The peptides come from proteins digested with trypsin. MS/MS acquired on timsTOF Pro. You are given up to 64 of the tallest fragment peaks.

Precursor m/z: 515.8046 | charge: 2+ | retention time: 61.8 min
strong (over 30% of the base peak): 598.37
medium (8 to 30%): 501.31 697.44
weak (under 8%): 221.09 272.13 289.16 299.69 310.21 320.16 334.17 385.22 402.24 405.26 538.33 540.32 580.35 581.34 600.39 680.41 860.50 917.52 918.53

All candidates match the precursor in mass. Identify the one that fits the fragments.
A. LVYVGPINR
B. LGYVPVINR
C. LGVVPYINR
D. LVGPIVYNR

Pick B, LGYVPVINR.

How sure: 99%
Ion assignments: [(272.13, "y2-NH3"), (289.16, "y2"), (299.69, "y5^2"), (310.21, "int(PVI)"), (320.16, "int(GYV)"), (334.17, "b3"), (385.22, "y3-NH3"), (402.24, "y3"), (501.31, "y4"), (581.34, "y5-NH3"), (598.37, "y5"), (680.41, "y6-NH3"), (697.44, "y6"), (860.50, "y7"), (917.52, "y8")]